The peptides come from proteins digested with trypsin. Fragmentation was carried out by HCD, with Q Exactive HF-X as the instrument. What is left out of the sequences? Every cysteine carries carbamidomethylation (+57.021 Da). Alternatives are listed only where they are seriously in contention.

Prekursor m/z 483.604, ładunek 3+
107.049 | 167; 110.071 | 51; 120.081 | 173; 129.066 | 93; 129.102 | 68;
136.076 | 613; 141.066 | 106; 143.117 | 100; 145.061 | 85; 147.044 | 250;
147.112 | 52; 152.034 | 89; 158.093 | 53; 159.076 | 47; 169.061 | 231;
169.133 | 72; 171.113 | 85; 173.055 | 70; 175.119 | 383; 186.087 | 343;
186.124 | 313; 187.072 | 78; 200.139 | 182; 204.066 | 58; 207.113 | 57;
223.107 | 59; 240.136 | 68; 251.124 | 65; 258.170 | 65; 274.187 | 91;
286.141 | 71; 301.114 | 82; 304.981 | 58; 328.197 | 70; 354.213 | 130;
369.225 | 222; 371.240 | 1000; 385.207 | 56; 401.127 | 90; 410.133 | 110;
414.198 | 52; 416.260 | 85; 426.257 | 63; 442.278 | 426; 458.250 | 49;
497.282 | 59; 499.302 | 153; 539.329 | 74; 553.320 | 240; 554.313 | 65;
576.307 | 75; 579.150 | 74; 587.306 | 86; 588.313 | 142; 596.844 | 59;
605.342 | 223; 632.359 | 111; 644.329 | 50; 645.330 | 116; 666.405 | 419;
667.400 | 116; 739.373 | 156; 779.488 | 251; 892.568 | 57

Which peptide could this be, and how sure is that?
GQADANLILHQLR, very strong, 99%

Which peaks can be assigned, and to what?
Imm-H 110.071, a2 158.093, b2-NH3 169.061, y1 175.119, b2 186.087, int(DAN) 301.114, int(DANL) 414.198, y3 416.260, y9^2 539.329, y4 553.320, y10^2 596.844, y11^2 632.359, y5 666.405, y6 779.488, y7 892.568

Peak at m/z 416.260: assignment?
Assignment for m/z 416.260: y3, i.e. the last 3 residues (QLR), charge 1+.